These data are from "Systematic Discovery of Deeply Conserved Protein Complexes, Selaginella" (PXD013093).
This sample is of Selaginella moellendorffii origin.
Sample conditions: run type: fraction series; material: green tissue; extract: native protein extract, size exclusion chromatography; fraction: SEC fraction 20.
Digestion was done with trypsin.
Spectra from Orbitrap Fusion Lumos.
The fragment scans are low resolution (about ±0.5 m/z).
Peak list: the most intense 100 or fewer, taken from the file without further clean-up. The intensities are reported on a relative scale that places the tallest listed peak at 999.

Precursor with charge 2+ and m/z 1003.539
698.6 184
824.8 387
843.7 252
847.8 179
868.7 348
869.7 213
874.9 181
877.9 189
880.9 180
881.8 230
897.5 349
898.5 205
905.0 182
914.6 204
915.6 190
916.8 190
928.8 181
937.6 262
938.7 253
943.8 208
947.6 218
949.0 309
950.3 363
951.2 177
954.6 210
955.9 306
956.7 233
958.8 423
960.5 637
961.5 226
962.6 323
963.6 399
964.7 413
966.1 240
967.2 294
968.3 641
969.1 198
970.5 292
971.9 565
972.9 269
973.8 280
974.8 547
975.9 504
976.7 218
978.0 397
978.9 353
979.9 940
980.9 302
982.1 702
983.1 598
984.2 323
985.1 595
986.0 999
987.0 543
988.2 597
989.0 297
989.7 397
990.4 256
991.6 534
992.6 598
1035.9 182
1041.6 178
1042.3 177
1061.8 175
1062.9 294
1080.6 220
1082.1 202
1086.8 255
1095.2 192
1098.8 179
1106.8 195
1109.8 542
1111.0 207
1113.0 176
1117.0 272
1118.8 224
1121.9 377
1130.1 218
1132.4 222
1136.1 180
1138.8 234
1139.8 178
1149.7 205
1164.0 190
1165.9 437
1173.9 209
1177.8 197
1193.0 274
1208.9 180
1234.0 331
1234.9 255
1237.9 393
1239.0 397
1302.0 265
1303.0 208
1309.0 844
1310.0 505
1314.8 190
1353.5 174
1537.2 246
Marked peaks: 868.7 = y7, 1109.8 = y9 +LQ, 1237.9 = y10 +Q, 1309.0 = y11 +A, 1537.2 = y13 +DI, 698.6 = b7, 1138.8 = b11, 1302.0 = b12 +Y, 869.7 = y7 13C, 1111.0 = y9 13C, 1139.8 = b11 13C, 1303.0 = b12 13C, 1310.0 = y11 13C
Peptide: LVGEADIAQLQYM[+15.9949]QAVIK (prob. 90%)
Formula: C89H148N22O28S; Calculated mass: 2005.0554 Da; Matched intensity: 14%; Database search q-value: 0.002; Order not fixed by the main ion series: L1-A5, D6-I7, L10-Q11, M13-K18